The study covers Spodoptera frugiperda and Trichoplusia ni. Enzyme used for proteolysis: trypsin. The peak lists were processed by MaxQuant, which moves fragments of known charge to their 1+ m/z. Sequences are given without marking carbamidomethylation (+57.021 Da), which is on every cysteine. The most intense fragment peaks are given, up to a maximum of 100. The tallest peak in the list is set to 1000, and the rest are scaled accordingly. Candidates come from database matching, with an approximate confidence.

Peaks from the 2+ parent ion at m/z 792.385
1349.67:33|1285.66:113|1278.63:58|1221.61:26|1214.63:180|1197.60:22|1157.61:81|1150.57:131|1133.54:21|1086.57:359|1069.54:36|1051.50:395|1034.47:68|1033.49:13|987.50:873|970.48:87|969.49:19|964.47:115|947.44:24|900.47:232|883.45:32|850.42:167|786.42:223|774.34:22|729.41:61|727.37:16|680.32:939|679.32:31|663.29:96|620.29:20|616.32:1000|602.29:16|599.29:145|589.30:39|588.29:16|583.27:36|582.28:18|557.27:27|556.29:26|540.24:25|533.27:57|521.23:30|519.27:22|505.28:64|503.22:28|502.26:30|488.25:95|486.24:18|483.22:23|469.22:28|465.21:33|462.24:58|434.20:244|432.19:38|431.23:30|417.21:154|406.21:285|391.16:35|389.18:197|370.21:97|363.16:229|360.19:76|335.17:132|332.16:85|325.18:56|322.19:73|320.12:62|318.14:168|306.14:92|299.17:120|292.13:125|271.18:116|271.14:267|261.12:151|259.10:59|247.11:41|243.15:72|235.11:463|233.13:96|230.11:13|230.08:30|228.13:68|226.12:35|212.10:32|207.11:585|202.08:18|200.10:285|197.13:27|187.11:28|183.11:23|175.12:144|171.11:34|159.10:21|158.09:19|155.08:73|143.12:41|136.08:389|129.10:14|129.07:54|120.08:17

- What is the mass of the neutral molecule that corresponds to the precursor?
  1582.755 Da, which is the difference m/z − 1.00728 multiplied by 2.

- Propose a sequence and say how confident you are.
  1. AYAGAVSNGIPNM[Oxidation]FR [high]

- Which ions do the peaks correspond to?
  120.08 -> immonium F | 136.08 -> immonium Y | 158.09 -> y1-NH3 | 175.12 -> y1 | 200.10 -> int. AGA | 207.11 -> a2 | 228.13 -> int. GAV | 235.11 -> b2 | 259.10 -> int. SNG | 292.13 -> int. YAG | 299.17 -> int. AGAV | 306.14 -> b3 | 322.19 -> y2 | 325.18 -> int. IPN | 335.17 -> a4 | 363.16 -> b4 | 406.21 -> a5 | 434.20 -> b5 | 505.28 -> a6 | 519.27 -> y4-CH4SO | 533.27 -> b6 | 583.27 -> y4 | 602.29 -> b7-H2O | 616.32 -> y5-CH4SO | 663.29 -> y5-NH3 | 680.32 -> y5 | 729.41 -> y6-CH4SO | 774.34 -> b9-NH3 | 786.42 -> y7-CH4SO | 850.42 -> y7 | 900.47 -> y8-CH4SO | 947.44 -> y8-NH3 | 964.47 -> y8 | 987.50 -> y9-CH4SO | 1033.49 -> y9-H2O | 1034.47 -> y9-NH3 | 1051.50 -> y9 | 1086.57 -> y10-CH4SO | 1133.54 -> y10-NH3 | 1150.57 -> y10 | 1157.61 -> y11-CH4SO | 1214.63 -> y12-CH4SO | 1221.61 -> y11 | 1278.63 -> y12 | 1285.66 -> y13-CH4SO | 1349.67 -> y13

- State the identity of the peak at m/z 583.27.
  What appears at m/z 583.27 is y4, namely the last 4 residues (NMFR), charge 1+.

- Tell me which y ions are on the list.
  y1, y2, y4, y5, y7, y8, y9, y10, y11, y12 and y13.